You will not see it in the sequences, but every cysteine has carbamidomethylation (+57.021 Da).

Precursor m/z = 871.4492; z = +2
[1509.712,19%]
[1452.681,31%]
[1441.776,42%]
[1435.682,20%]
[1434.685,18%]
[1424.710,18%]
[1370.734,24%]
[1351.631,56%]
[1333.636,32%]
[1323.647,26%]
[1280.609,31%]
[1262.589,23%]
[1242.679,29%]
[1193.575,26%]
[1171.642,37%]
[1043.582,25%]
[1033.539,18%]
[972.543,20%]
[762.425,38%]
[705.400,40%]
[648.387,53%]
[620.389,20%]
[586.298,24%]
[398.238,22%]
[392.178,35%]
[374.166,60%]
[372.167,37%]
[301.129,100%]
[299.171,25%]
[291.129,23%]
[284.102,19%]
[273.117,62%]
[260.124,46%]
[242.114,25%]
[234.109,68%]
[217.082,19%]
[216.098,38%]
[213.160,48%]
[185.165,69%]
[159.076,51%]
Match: YHAQAQATPVTGITQR
Posterior probability: 90%
Share of listed intensity explained: 22% | Cleavages seen: 6 of 15 | Source protein: HTH cro/C1-type domain-containing protein (Rmet_2107, Q1LLJ0) | Protein's organism: Cupriavidus metallidurans | Measured neutral mass: 1740.884 Da
Explained peaks:
mz,ion
301.129,b2
1441.776,y14
1171.642,y11
372.167,b3
1242.679,y12
1043.582,y10
1370.734,y13
972.543,y9

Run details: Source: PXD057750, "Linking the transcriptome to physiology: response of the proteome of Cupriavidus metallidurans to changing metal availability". The sample was sourced from Cupriavidus metallidurans CH34. Conditions of this sample: medium: Tris-buffered mineral salt medium with sodium gluconate. Cleaved with trypsin. The peptide ions were fragmented by HCD; the mass spectrometer was Orbitrap Exploris 480.